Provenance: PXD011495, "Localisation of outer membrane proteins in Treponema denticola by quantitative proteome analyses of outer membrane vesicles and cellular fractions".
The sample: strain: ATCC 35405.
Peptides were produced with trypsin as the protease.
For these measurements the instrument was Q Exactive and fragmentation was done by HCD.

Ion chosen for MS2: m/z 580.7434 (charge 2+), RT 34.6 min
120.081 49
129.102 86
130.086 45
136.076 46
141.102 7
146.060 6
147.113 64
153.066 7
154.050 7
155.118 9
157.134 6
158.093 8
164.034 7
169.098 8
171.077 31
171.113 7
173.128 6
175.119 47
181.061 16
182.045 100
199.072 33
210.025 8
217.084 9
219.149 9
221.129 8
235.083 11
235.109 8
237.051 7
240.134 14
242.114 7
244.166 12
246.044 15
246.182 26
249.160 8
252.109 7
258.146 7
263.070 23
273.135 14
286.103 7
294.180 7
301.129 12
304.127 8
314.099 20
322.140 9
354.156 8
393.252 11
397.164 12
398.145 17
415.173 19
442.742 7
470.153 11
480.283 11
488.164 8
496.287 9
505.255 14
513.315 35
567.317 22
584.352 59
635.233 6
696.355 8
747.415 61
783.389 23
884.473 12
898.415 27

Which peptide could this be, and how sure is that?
{"DM(+15.99)DSESSFVK": 0.99}

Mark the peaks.
120.081 is imm(F), 129.102 is y1-H2O, 130.086 is y1-NH3, 147.113 is y1, 199.072 is b2-CH4SO, 246.182 is y2, 263.070 is b2, 304.127 is int. SSF-H2O, 314.099 is b3-CH4SO, 322.140 is int. SSF, 393.252 is y3, 480.283 is y4, 567.317 is y5, 696.355 is y6, 783.389 is y7, 898.415 is y8